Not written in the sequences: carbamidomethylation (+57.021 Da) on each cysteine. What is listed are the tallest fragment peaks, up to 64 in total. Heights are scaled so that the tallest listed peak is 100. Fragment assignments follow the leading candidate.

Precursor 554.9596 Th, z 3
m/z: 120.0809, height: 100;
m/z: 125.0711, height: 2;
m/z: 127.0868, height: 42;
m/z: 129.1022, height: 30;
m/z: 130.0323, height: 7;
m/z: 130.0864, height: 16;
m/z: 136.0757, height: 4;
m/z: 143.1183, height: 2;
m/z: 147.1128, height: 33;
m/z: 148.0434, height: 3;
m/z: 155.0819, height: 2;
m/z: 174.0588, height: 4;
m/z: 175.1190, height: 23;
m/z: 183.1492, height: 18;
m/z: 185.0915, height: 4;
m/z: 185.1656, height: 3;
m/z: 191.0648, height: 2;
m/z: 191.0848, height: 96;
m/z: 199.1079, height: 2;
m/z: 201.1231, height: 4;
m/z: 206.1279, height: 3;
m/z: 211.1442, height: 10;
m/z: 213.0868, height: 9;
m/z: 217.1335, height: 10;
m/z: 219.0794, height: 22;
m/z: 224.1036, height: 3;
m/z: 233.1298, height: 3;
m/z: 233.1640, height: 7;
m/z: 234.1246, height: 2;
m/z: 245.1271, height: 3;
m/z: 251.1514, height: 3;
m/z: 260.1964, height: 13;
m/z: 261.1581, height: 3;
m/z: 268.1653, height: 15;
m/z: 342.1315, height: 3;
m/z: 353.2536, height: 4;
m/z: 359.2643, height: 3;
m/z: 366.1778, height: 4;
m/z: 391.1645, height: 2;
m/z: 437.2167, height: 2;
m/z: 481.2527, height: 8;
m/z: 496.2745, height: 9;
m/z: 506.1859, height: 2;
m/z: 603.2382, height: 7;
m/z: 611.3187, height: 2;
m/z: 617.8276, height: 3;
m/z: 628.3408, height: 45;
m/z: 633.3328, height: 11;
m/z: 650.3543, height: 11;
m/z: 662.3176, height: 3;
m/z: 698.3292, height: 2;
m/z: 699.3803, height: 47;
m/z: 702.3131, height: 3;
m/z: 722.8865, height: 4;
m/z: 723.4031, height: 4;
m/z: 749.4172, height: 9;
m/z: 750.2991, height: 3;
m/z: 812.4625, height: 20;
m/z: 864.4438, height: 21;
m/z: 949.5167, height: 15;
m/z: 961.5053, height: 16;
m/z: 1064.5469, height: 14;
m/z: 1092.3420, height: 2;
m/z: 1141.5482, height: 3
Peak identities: 155.08: b2-CH4SO | 175.12: y1 | 191.08: a2 | 219.08: b2 | 268.17: int. PLG | 366.18: int. IDH | 437.22: int. DHLA | 496.27: int. PLGID | 611.32: y5-NH3 | 617.83: y11++ | 628.34: y5 | 633.33: int. PLGIDH | 650.35: b7-CH4SO | 699.38: y6 | 749.42: y14-H2O++ | 812.46: y7 | 949.52: y8 | 1064.55: y9
Match: M(ox)APLGIDHLAPNLER [99%]
Elemental formula: C72H119N21O22S | Calculated monoisotopic mass: 1661.8559 Da | Error: +0.6 ppm | Matched intensity: 45% | Cleavages seen: 8 of 14 | Protein match: Heterogeneous nuclear ribonucleoprotein M (HNRNPM, H0YRQ7) | Residues: 608-622 | Protein's organism: Taeniopygia guttata | Precursor neutral mass: 1661.857 Da | Residues the ladder does not order: M1-A2, P3-L4, G5-I6, P11-E14

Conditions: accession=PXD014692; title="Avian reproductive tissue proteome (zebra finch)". Species sampled: Taeniopygia guttata. Gonads dounced in RIPA buffer, 150 µg protein run on NuPAGE gel, 4 molecular-weight fractions per sample, in-gel trypsin digestion, StageTip desalting; EASY-nLC 1200 C18 215-min gradient, Q Exactive HF Top20 DDA, MaxQuant LFQ. The sample: run type: fraction series; extract: RIPA buffer protein extract, SDS-PAGE in-gel tryptic digest. The protein sample was treated with trypsin for digestion. Fragment ions were generated by HCD.